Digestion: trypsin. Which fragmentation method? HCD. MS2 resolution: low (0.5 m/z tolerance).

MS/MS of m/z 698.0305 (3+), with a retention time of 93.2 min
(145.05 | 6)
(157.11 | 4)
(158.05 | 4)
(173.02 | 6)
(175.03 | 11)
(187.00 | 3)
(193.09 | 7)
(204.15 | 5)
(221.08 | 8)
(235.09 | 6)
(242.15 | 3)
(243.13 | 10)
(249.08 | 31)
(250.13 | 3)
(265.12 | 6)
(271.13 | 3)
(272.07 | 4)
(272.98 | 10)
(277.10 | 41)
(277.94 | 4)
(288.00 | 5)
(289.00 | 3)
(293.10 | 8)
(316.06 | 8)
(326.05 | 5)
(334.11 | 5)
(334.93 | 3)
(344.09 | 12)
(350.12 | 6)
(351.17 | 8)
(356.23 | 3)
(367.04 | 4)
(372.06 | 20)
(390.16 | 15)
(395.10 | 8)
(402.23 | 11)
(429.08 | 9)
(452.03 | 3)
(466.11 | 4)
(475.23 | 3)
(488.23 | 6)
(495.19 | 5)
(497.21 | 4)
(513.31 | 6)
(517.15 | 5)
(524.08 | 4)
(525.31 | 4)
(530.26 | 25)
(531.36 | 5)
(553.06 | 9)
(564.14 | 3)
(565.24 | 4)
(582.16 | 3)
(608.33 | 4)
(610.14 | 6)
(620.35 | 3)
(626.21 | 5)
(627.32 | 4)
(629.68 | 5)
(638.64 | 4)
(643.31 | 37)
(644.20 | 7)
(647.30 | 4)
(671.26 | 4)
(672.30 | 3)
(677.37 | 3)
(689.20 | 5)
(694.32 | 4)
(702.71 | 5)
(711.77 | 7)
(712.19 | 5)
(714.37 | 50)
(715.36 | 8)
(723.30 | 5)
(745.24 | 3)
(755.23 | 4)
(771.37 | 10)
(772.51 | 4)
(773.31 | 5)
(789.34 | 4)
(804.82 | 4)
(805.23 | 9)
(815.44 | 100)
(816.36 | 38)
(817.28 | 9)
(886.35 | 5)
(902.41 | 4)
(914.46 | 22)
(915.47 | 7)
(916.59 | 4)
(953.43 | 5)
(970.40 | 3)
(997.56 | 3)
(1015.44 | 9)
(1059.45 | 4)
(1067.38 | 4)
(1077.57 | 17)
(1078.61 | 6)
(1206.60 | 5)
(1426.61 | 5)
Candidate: FELYLGYEYVTALQNLR - confident, 99%
Molecular formula: C99H146N22O28
Theoretical neutral mass: 2091.0677 Da
Matched intensity: 56%
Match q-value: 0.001
Peptide ends: one end was not made by the enzyme
Residues whose order the peaks leave open: F1-E2, Y4-L5, N15-L16
Assignments: 157.11 is y1-18, 175.03 is y1, 249.08 is a2, 271.13 is y2-17, 277.10 is b2, 372.06 is b3-18, 390.16 is b3, 402.23 is y3, 530.26 is y4, 531.36 is y4 isotope, 643.31 is y5, 644.20 is y5 isotope, 714.37 is y6, 715.36 is y6 isotope, 723.30 is b6, 815.44 is y7, 816.36 is y7 isotope, 886.35 is b7, 914.46 is y8, 915.47 is y8 isotope, 1015.44 is b8, 1077.57 is y9, 1078.61 is y9 isotope, 1206.60 is y10, 1426.61 is y12